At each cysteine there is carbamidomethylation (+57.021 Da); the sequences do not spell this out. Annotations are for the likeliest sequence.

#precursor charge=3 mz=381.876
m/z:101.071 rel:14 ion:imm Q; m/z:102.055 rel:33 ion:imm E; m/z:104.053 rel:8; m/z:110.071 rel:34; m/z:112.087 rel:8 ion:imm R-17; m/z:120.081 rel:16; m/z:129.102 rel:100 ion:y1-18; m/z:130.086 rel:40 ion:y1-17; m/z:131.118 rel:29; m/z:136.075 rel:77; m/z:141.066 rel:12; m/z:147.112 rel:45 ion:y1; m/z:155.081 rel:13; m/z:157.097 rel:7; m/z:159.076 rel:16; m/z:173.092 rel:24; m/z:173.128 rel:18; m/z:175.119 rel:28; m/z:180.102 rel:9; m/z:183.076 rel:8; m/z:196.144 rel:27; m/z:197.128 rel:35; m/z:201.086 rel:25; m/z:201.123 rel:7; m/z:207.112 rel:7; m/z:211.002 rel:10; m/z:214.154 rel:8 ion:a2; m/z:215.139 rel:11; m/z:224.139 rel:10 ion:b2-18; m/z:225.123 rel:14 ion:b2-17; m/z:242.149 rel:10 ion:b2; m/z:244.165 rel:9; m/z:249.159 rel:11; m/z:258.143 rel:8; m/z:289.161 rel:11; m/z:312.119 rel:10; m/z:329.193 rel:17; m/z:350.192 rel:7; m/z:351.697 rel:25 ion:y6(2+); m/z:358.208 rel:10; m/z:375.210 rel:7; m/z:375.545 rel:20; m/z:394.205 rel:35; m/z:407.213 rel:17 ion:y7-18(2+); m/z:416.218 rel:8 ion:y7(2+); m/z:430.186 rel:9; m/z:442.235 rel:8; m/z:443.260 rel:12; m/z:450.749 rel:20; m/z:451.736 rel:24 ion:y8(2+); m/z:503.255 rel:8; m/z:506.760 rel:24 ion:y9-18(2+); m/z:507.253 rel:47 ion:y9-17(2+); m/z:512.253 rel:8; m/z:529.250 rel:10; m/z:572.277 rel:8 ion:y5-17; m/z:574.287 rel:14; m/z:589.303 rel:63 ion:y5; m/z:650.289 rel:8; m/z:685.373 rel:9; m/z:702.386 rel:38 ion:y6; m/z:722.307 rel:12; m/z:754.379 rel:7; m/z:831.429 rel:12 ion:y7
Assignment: LQAELGNRDK (confidence 0.99)
Calculated mass: 1142.6044 Da; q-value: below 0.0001; Neutral mass: 1142.606 Da; Residues the ladder does not order: L1-Q2, G6-D9

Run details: Sample organism: Actinia fragacea. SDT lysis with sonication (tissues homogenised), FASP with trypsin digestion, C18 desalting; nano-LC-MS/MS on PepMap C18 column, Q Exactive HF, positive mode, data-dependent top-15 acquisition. Recorded for this sample: material: nematocysts; extract: SDT buffer protein extract, trypsin digest. Proteolysis was carried out with trypsin. Spectra were acquired on Q Exactive HF.